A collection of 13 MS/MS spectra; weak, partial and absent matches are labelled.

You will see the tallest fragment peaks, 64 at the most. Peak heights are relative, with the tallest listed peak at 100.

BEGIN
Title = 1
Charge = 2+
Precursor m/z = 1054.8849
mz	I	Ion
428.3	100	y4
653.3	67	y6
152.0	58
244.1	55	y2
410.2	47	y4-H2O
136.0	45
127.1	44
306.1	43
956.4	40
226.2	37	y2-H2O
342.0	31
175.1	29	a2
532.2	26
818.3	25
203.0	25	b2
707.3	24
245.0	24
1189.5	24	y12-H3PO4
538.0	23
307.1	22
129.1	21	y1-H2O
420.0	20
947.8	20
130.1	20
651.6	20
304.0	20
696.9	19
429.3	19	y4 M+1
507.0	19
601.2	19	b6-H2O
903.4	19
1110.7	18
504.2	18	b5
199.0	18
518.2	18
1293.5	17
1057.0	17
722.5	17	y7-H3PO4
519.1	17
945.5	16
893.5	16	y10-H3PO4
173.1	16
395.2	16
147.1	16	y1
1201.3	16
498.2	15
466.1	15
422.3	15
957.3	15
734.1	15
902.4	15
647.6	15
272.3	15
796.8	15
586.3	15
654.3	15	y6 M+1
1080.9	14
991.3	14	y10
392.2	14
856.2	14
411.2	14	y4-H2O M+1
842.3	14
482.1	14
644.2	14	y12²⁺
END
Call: AMGDEDSDES(+79.97)GGGS(+79.97)PKPSPK at M+1 (0.85); alternatively AMGDEDS(+79.97)DESGGGS(+79.97)PKPSPK at M+1 (0.10)
Chemical formula: C77H124N22O41P2S | Source protein: Disks large-associated protein 4 (Dlgap4, B1AZP2) | Protein positions: 371-390 | Taxon: Mus musculus

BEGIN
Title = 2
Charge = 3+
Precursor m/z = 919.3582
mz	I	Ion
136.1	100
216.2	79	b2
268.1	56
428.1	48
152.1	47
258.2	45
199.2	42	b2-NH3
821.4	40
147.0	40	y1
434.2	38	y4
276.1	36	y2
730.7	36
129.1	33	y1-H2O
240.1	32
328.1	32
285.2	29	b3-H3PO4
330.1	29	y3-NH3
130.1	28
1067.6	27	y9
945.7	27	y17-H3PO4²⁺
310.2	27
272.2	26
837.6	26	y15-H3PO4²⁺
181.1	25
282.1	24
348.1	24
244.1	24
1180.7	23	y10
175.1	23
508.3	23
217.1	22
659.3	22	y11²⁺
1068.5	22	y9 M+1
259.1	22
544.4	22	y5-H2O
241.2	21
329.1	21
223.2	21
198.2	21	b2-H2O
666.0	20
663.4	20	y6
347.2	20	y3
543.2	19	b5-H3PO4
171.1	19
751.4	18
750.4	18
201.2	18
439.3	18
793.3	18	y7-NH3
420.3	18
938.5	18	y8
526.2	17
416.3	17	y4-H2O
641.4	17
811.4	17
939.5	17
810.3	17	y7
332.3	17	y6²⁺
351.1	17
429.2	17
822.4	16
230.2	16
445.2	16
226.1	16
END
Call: SQS(+79.97)EEQSEAS(+79.97)SEHLEQFTQSAEK (0.35); alternatively SQS(+79.97)EEQSEASS(+79.97)EHLEQFTQSAEK (0.30); alternatively SQS(+79.97)EEQS(+79.97)EASSEHLEQFTQSAEK (0.10); alternatively SQSEEQS(+79.97)EAS(+79.97)SEHLEQFTQSAEK (0.10); alternatively anything else (0.15)
Source protein: Soluble lamin-associated protein of 75 kDa (Fam169a, Q5XG69) | Protein positions: 604-626 | Taxon: Mus musculus

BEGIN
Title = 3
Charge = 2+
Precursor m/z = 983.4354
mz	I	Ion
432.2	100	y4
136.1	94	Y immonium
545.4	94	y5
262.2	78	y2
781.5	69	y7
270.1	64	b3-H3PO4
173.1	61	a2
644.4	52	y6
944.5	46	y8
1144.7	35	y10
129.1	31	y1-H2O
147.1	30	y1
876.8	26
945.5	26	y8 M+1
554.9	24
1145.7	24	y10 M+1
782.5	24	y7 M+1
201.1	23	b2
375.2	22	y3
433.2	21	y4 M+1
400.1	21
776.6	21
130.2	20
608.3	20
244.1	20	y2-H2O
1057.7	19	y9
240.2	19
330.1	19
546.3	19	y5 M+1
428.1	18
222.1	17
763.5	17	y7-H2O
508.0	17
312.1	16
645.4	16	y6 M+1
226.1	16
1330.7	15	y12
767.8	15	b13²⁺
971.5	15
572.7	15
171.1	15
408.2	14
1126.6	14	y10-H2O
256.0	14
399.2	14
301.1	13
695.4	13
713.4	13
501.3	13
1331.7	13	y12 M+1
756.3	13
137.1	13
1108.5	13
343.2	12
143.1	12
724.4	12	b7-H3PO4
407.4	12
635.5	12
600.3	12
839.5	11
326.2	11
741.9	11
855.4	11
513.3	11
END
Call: SLS(+79.97)TS(+79.97)GESLYHVLGLDK (0.40); alternatively SLS(+79.97)T(+79.97)SGESLYHVLGLDK (0.40); alternatively SLST(+79.97)S(+79.97)GESLYHVLGLDK (0.15)
Source protein: DnaJ homolog subfamily C member 5 (Dnajc5, P60904) | Protein positions: 8-24 | Taxon: Mus musculus

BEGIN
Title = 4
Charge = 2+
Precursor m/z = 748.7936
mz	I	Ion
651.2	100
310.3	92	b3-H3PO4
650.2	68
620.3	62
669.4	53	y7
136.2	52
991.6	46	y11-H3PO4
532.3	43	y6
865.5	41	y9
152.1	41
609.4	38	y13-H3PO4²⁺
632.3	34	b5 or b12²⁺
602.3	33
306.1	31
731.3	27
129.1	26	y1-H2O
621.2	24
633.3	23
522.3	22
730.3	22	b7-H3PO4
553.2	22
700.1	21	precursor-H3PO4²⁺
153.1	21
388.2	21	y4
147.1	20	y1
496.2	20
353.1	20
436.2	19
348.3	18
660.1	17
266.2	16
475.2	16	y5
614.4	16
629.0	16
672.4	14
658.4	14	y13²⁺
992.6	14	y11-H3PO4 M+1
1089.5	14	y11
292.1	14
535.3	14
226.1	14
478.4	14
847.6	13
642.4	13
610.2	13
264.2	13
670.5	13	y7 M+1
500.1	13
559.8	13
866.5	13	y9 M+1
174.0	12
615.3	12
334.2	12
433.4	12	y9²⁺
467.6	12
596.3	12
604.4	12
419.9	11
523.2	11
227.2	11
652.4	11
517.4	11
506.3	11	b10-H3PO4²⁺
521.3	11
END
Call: T(+79.97)PEGS(+79.97)PVHGSGPSK (0.99)
Chemical formula: C56H91N17O27P2 | Source protein: Adenomatous polyposis coli protein 2 (Apc2, Q9Z1K7) | Protein positions: 104-117 | Taxon: Mus musculus

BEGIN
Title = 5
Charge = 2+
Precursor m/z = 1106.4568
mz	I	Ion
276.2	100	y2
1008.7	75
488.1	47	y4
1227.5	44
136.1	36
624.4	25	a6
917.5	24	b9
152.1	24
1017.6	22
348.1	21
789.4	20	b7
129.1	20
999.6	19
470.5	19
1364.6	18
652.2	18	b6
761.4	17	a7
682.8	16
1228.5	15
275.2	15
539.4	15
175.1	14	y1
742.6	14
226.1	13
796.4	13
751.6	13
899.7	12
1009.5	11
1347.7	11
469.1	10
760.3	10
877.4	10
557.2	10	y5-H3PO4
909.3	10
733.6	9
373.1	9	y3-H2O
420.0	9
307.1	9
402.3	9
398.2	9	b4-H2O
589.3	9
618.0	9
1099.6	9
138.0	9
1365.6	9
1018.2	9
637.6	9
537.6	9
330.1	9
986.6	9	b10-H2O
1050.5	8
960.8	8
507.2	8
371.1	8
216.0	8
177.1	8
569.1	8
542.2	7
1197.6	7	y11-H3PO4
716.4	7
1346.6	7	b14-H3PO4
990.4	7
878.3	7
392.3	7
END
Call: LSQSVHHGASS(+79.97)EGSLS(+79.97)PDTR (0.40); alternatively LSQSVHHGASSEGS(+79.97)LS(+79.97)PDTR (0.30); alternatively LSQSVHHGAS(+79.97)SEGSLS(+79.97)PDTR (0.15); alternatively anything else (0.15)
Source protein: Actin-binding protein WASF3 (Wasf3, Q8VHI6) | Protein positions: 220-239 | Taxon: Mus musculus

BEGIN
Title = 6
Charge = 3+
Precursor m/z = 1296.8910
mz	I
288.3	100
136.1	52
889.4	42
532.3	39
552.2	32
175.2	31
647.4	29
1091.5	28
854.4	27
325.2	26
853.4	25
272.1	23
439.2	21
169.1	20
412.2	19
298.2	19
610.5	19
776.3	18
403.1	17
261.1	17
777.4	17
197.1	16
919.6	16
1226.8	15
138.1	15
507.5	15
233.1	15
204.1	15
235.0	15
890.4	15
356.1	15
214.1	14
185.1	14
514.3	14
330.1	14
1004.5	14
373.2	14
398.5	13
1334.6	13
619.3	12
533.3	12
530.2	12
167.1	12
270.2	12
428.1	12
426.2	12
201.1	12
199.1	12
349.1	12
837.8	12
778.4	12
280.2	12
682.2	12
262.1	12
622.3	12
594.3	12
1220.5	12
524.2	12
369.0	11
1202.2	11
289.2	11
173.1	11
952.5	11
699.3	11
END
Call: no peptide assigned

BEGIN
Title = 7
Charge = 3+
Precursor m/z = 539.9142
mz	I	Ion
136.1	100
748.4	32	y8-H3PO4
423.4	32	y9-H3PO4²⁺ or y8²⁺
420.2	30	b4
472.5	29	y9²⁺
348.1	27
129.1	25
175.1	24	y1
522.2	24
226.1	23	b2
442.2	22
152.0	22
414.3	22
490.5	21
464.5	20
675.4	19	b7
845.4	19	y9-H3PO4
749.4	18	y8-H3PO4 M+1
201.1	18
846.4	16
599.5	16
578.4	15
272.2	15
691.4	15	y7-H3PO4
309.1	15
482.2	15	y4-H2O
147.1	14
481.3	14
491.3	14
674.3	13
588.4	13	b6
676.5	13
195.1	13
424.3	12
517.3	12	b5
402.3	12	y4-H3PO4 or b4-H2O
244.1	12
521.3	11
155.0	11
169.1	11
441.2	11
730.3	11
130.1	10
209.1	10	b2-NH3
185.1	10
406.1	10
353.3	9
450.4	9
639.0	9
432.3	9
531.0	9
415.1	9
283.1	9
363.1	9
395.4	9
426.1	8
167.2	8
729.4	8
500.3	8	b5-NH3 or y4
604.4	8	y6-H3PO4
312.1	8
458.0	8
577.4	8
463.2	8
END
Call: KPPPPASPGSSDS(+79.97)SAR (0.50); alternatively KPPPPASPGSS(+79.97)DSSAR (0.25); alternatively KPPPPASPGSSDSS(+79.97)AR (0.20); alternatively KPPPPASPGS(+79.97)SDSSAR (0.05)
Source protein: Microtubule-associated protein 1S (Map1s, Q8C052) | Protein positions: 678-693 | Taxon: Mus musculus

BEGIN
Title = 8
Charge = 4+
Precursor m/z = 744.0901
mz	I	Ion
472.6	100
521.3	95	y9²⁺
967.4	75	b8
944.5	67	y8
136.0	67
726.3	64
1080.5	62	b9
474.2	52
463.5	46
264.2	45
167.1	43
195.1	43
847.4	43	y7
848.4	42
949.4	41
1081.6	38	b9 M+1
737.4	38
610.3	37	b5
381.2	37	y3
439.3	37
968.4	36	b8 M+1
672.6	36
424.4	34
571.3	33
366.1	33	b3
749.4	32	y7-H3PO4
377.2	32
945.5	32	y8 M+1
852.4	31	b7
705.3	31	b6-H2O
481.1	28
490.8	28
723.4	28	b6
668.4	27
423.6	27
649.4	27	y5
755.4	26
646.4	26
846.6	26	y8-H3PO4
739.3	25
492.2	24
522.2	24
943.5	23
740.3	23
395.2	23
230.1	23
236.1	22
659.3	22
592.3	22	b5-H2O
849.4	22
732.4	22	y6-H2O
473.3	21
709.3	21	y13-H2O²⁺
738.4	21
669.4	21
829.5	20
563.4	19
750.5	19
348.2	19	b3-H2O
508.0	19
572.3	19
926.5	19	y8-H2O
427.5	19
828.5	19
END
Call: EVHDELEDLPS(+79.97)PPPPLSPPPTTS(+79.97)PHK (0.75); alternatively EVHDELEDLPS(+79.97)PPPPLSPPPTT(+79.97)SPHK (0.15)
Source protein: Gephyrin (Gphn, Q8BUV3) | Protein positions: 178-203 | Taxon: Mus musculus

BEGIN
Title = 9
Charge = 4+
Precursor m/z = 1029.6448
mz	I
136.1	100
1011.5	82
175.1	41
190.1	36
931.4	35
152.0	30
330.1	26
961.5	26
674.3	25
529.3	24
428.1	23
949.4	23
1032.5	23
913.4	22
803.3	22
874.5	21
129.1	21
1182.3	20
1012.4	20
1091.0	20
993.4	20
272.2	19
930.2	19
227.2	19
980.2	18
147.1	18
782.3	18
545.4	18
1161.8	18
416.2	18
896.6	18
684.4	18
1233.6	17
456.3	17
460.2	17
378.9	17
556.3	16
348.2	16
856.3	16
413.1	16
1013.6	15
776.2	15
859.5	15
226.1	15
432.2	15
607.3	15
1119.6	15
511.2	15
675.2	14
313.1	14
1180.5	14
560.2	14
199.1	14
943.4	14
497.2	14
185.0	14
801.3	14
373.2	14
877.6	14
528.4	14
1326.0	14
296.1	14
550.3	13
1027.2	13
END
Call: none found

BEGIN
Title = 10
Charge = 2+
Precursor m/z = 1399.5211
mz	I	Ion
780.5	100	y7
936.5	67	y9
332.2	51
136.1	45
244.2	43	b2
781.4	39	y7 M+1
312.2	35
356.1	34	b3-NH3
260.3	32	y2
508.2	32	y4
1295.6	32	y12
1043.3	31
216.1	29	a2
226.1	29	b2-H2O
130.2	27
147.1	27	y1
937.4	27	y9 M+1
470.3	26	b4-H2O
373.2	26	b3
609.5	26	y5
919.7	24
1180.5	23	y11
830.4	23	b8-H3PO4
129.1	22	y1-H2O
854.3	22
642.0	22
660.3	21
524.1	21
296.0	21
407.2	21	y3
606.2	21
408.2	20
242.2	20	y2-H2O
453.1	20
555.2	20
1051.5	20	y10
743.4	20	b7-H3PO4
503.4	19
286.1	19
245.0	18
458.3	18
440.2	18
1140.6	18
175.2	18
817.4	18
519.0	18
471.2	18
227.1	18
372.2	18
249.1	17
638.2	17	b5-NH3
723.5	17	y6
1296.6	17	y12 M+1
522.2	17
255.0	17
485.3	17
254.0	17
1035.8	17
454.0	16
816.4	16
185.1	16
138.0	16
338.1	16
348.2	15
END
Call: NEEDS(+79.97)EGSSDEDEDEDGVGNTTFLK (0.60); alternatively NEEDSEGS(+79.97)SDEDEDEDGVGNTTFLK (0.25); alternatively NEEDSEGSS(+79.97)DEDEDEDGVGNTTFLK (0.15)
Source protein: Eukaryotic translation initiation factor 3 subunit C (Eif3c, Q8R1B4) | Protein positions: 174-198 | Taxon: Mus musculus

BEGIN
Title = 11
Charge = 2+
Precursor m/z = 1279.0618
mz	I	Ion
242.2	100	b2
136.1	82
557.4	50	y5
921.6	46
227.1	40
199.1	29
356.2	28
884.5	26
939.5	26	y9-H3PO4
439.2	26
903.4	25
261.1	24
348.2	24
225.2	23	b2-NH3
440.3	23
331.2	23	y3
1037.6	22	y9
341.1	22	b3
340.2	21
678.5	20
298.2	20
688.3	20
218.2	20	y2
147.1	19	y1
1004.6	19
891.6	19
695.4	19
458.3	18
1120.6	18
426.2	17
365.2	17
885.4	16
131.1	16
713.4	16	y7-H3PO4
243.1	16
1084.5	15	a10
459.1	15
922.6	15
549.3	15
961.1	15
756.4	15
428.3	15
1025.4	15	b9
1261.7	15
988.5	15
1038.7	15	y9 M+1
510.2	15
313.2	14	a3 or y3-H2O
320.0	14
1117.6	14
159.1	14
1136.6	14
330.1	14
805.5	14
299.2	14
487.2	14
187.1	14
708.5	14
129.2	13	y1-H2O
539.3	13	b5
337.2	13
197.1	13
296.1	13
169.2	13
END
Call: LQVPTPEEMSNLT(+79.97)PESS(+79.97)PELAK (0.70); alternatively LQVPTPEEMSNLT(+79.97)PES(+79.97)SPELAK (0.10); alternatively LQVPTPEEMS(+79.97)NLTPESS(+79.97)PELAK (0.05); alternatively LQVPT(+79.97)PEEMSNLTPESS(+79.97)PELAK (0.05)
Source protein: Serine/threonine-protein kinase BRSK2 (Brsk2, Q69Z98) | Protein positions: 498-519 | Taxon: Mus musculus

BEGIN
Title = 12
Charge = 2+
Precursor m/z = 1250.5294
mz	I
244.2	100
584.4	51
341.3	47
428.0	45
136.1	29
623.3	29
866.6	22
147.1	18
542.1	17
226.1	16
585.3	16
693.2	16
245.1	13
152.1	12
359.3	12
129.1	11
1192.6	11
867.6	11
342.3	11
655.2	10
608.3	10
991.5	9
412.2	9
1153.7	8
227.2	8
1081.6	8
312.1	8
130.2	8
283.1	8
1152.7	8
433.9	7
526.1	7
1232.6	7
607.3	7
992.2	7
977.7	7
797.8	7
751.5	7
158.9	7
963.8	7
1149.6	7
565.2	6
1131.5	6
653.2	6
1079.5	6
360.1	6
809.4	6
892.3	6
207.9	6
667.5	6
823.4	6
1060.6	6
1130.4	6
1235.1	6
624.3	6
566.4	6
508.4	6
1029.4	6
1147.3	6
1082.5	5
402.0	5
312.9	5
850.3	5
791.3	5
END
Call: not identified

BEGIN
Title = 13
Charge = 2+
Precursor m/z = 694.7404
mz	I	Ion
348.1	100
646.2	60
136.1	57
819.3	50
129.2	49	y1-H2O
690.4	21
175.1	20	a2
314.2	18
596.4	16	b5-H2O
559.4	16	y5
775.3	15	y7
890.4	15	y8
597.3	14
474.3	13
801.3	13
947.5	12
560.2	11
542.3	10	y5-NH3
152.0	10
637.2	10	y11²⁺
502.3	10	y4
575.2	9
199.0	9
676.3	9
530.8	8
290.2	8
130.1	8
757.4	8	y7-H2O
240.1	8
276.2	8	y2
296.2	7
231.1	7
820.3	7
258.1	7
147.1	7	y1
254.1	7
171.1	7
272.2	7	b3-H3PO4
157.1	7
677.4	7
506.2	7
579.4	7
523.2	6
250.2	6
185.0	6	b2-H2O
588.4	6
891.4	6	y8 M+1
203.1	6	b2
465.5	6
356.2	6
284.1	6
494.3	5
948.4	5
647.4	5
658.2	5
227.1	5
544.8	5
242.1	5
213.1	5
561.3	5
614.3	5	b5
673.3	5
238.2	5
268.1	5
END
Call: DSS(+79.97)EDESGPEEK (0.90); alternatively DS(+79.97)SEDESGPEEK (0.05)
Chemical formula: C50H78N13O31P | Source protein: ADP-ribose glycohydrolase MACROD2 (Macrod2, Q3UYG8) | Protein positions: 282-293 | Taxon: Mus musculus

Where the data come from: Species sampled: Mus musculus. Data acquired on Orbitrap Fusion Lumos. Fragment tolerance: 0.5 m/z.